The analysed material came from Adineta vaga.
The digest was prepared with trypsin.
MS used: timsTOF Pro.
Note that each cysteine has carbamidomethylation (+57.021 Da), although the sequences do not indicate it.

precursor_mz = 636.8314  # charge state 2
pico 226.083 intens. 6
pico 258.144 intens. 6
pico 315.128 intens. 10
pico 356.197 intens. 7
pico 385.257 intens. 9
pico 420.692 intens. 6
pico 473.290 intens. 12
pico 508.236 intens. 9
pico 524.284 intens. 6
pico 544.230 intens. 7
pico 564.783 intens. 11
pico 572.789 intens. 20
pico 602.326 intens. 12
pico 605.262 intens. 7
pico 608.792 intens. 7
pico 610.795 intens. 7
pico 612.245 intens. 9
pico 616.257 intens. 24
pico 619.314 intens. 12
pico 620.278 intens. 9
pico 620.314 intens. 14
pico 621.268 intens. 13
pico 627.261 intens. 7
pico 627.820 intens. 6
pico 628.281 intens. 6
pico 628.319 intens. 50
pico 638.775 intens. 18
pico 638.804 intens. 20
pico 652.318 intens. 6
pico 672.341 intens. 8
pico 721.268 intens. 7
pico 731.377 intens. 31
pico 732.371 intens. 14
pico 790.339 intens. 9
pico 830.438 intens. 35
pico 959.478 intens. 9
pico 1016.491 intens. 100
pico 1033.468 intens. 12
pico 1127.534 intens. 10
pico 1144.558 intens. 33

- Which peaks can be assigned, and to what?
  315.128 = int. QGE | 602.326 = y5 | 627.820 = precursor-H2O 2+ | 628.319 = precursor-NH3 2+ | 830.438 = y7 | 959.478 = y8 | 1016.491 = y9 | 1127.534 = y10-NH3 | 1144.558 = y10

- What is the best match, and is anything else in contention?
  KQGEIDEIQGR
ID confidence: very strong, 99%

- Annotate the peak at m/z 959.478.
  The m/z 959.478 peak is y8, meaning the last 8 residues (EIDEIQGR), charge 1+.

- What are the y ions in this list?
  y5, y7, y8, y9 and y10.

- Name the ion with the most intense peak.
  It is y9 at m/z 1016.491: the last 9 residues (GEIDEIQGR), charge 1+.

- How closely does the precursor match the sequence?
  Calculation gives m/z 636.8308, hence an error of +1.0 ppm.